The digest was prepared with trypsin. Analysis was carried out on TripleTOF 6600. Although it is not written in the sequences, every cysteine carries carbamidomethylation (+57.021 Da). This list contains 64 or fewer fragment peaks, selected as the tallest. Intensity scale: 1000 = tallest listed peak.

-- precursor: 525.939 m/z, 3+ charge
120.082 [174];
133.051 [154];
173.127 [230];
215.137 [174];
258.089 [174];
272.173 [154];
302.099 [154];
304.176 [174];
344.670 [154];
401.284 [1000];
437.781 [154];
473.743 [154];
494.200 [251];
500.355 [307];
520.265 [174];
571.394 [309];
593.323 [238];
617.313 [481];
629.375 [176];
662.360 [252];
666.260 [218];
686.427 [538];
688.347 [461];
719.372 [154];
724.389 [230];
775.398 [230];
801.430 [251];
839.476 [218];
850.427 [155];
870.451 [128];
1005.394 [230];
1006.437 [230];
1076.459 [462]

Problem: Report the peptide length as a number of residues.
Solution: It contains 14 residues.

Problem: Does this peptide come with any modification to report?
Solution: No modification to report.

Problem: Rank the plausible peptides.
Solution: FRPTDASDDAVIIR (prob. 0.99)

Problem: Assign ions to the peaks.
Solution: 401.284 (y3) | 686.427 (y6) | 617.313 (b5) | 1076.459 (b10) | 688.347 (b6) | 571.394 (y5) | 500.355 (y4) | 494.200 (b9-H2O²⁺) | 801.430 (y7) | 775.398 (b7) | 1005.394 (b9) | 120.082 (Imm-F) | 304.176 (b2) | 520.265 (p-NH3³⁺) | 302.099 (int DDA) | 344.670 (b6²⁺) | 870.451 (y8-H2O)

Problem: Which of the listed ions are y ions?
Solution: y3, y4, y5, y6 and y7.

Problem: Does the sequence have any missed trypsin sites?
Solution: No, none.

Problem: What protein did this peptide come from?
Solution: Basement membrane-specific heparan sulfate proteoglycan core protein (T265_00466, A0A075A363), residues 5958 to 5971 (not unique: other genes encoding it, 1).

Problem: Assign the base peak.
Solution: The m/z 401.284 peak is y3, meaning the last 3 residues (IIR), charge 1+.